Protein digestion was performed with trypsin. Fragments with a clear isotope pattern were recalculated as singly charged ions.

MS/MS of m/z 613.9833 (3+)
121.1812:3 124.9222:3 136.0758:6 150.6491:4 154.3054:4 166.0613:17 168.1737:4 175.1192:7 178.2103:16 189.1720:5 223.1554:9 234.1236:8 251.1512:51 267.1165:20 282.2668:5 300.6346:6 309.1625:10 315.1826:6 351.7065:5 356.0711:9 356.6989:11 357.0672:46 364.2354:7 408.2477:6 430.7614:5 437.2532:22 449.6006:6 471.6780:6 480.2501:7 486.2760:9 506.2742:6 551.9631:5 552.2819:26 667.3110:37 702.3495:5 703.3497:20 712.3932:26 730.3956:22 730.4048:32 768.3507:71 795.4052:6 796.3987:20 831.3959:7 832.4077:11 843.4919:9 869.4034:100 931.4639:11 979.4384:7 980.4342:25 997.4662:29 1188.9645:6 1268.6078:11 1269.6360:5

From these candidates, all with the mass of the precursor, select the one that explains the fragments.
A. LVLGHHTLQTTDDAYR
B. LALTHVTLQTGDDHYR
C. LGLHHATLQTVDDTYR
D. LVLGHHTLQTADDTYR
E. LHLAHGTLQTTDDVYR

E
b and y ions matched to peaks: 1 for A, 1 for B, 8 for C, 1 for D and 17 for E.

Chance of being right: 0.99
Peak identities: 136.0758 = Imm-Y, 175.1192 = y1, 223.1554 = a2, 251.1512 = b2, 315.1826 = b6(2+), 356.6989 = b7-H2O(2+), 364.2354 = b3, 437.2532 = y3, 486.2760 = b9(2+), 552.2819 = y4, 667.3110 = y5, 702.3495 = b13(2+), 703.3497 = y12(2+), 712.3932 = b7-H2O, 730.3956 = b7, 768.3507 = y6, 795.4052 = y14(2+), 843.4919 = b8, 869.4034 = y7, 979.4384 = y8-H2O, 980.4342 = y8-NH3, 997.4662 = y8, 1268.6078 = y11